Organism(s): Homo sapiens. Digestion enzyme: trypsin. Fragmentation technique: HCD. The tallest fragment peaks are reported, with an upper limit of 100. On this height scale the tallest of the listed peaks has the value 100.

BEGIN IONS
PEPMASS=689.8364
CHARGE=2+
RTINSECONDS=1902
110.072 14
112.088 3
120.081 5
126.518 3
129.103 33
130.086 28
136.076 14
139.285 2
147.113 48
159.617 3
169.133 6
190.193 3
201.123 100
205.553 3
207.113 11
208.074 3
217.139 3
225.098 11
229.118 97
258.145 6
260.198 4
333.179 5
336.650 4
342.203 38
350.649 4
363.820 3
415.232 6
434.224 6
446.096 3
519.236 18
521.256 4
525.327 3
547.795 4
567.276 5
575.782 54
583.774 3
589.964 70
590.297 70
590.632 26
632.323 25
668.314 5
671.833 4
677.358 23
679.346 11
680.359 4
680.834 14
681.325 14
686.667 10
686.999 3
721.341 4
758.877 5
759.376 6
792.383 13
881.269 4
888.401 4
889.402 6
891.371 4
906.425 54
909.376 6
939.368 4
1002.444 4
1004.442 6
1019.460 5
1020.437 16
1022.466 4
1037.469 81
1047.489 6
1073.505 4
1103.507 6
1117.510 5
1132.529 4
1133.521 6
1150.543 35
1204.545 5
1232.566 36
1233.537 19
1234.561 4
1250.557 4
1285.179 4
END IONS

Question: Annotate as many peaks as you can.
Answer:
112.088 imm R-NH3
129.103 y1-H2O
130.086 y1-NH3
147.113 y1
201.123 a2
229.118 b2
258.145 y2-H2O
333.179 y3
342.203 b3
434.224 y4
519.236 y9 2+
521.256 y5
575.782 y10 2+
632.323 y11 2+
677.358 y6
680.834 p-H2O 2+
681.325 p-NH3 2+
792.383 y7
889.402 y8-NH3
906.425 y8
1019.460 y9-H2O
1020.437 y9-NH3
1037.469 y9
1103.507 b10
1132.529 y10-H2O
1133.521 y10-NH3
1150.543 y10
1232.566 b11

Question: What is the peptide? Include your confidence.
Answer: DLLMNDRSTGEK (confidence 0.99)

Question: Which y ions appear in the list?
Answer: y1, y3, y4, y5, y6, y7, y8, y9, y10 and y11.

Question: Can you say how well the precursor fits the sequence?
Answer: Calc. m/z 689.8352, error +1.8 ppm.

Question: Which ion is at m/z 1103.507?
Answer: It is b10 at m/z 1103.507: the first 10 residues (DLLMNDRSTG), charge 1+.